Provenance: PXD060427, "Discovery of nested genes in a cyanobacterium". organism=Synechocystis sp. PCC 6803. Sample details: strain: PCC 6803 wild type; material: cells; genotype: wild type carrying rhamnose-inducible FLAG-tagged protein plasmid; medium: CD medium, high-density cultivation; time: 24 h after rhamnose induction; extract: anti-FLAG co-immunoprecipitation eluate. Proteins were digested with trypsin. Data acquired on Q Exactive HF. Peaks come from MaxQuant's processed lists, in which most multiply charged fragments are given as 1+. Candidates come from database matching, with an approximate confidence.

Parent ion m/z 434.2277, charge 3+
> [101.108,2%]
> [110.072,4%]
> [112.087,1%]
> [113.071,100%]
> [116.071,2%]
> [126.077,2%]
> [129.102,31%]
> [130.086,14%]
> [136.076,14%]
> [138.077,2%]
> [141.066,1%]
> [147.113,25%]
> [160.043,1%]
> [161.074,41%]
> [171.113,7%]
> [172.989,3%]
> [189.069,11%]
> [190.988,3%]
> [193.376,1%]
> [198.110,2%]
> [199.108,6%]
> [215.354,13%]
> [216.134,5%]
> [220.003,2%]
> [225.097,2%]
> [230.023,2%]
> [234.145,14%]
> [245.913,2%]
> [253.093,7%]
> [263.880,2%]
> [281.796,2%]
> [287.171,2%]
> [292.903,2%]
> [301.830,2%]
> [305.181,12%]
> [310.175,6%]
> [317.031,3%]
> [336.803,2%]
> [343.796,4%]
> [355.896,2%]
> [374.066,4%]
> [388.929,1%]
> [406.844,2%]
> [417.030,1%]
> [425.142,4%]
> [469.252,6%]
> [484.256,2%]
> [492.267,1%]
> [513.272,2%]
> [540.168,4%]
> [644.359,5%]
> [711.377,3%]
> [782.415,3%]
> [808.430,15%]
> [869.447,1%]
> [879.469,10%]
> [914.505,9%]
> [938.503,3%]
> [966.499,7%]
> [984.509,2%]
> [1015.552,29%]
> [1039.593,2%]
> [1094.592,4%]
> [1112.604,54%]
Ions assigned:
| m/z | ion |
|---|---|
| 101.108 | imm K |
| 112.087 | imm R-NH3 |
| 129.102 | y1-H2O+ |
| 130.086 | y1-NH3+ |
| 147.113 | y1+ |
| 161.074 | a2+ |
| 171.113 | internal PT-CO |
| 189.069 | b2+ |
| 199.108 | internal PT |
| 216.134 | y2-H2O+ |
| 234.145 | y2+ |
| 287.171 | y3-H2O+ |
| 305.181 | y3+ |
| 469.252 | internal PTNR |
| 644.359 | y6+ |
| 914.505 | y8+ |
| 1015.552 | y9+ |
| 1094.592 | y10-H2O+ |
| 1112.604 | y10+ |
Peptide: GMPTNRPIEASK, 0.99
Chemical formula: C54H93N17O18S
Error: +0.6 ppm
Bonds covered: 7 of 11
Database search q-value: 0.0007
Protein match: Slr0476 protein (slr0476, Q55171)
Location: 57-68
Observed mass: 1299.661 Da